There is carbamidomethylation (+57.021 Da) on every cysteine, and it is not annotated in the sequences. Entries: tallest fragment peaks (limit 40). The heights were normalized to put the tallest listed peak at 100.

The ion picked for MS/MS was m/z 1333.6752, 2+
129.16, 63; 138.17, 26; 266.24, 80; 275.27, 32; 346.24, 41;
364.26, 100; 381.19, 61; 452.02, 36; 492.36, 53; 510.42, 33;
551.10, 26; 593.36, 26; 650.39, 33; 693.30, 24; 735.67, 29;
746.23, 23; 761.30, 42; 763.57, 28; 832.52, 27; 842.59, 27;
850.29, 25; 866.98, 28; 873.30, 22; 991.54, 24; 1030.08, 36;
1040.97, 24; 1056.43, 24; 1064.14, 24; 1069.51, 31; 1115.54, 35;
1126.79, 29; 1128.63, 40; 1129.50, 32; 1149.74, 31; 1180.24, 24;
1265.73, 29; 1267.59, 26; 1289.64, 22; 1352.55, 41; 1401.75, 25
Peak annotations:
m/z 275.27: y2
m/z 1128.63: y9
m/z 1265.73: y10
m/z 1352.55: y11
m/z 364.26: b3
m/z 492.36: b4
m/z 593.36: b5
m/z 650.39: b6
m/z 763.57: b7
m/z 1126.79: b10
m/z 1401.75: b13
m/z 129.16: y1-H2O
m/z 346.24: b3-H2O
m/z 832.52: b8-H2O
m/z 1129.50: y9 13C
Candidates:
  LLHQTGLSLYSTSHGFYEEEVKK [0.99]
PTMs: none; Elemental formula: C121H184N30O38; Cleavages seen: 10 of 22; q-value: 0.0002; Protein: Ethylmalonyl-CoA decarboxylase (ECHDC1, Q9NTX5); Position in protein: 23-45; Order not shown by the fragments: L1-H3, S8-Y10, S11-T12, G15-V21

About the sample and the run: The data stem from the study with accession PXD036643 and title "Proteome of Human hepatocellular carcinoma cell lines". Sampled organism(s): Homo sapiens. Experimental condition: run type: fraction series; strain: HCCLM3; material: cultured cells; health: hepatocellular carcinoma; medium: DMEM with 10% fetal bovine serum; extract: whole-cell lysate tryptic peptides, high-pH reversed-phase fractionated; fraction: 6. Proteins were digested with trypsin. MS2 spectra: HCD, acquired on Q Exactive HF. Expect fragment mass errors of up to 0.5 m/z.